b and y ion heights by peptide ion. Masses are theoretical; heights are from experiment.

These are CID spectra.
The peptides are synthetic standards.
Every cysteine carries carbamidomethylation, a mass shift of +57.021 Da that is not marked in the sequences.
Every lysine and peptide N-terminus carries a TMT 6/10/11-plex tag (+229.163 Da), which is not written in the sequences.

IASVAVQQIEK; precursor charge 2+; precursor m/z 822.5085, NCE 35
343.254	340	b1
376.276	460	y1
414.291	350	b2
487.298	60	y6++
501.323	509	b3
505.318	480	y2
572.350	150	y8++
600.392	569	b4
618.402	420	y3
671.429	909	b5
746.461	380	y4
770.497	729	b6
874.520	629	y5
898.556	390	b7
973.588	569	y6
1026.615	340	b8
1044.625	999	y7
1139.699	300	b9
1143.693	240	y8
1230.725	420	y9
1268.741	360	b10
1301.763	639	y10

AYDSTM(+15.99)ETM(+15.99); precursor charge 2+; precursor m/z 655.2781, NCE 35
267.101	333	y2
396.144	111	y3
464.271	111	b2
543.179	222	y4
579.298	111	b3
666.330	111	b4
731.259	55	y6
767.377	222	b5
914.413	389	b6
1043.455	833	b7
1144.503	999	b8

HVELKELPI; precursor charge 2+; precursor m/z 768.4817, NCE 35
367.229	40	b1
466.298	20	b2
533.345	60	b5++
585.371	10	y8++
595.340	40	b3
597.866	440	b6++
654.408	999	b7++
702.934	749	b8++
708.424	20	b4
828.539	30	y5
941.623	40	y6
1070.666	30	y7
1169.734	40	y8
1194.725	10	b6
1307.809	40	b7

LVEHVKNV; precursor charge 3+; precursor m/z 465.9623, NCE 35
232.129	25	y2
344.731	25	y4++
354.716	999	b4++
404.250	350	b5++
413.261	125	y5++
442.323	50	b2
571.365	474	b3
582.879	225	b6++
589.387	675	y3
688.456	225	y4
708.424	225	b4

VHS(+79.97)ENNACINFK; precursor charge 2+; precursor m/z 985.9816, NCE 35
329.239	270	b1
376.276	649	y1
466.298	370	b2
491.273	50	y6++
495.716	40	b6++
523.344	280	y2
531.234	30	b7++
548.295	30	y7++
605.316	10	y8++
611.250	50	b8++
633.296	30	b3
637.387	539	y3
667.792	60	b9++
669.837	60	y9++
750.471	330	y4
753.336	40	y10++
762.339	70	b4
798.347	999	b11++
821.866	180	y11++
876.381	200	b5
910.502	639	y5
990.424	40	b6
1061.461	160	b7
1095.582	240	y7
1209.625	400	y8
1221.492	100	b8
1334.576	180	b9
1338.667	420	y9
1448.619	70	b10
1505.666	110	y10
1595.688	100	b11
1642.725	120	y11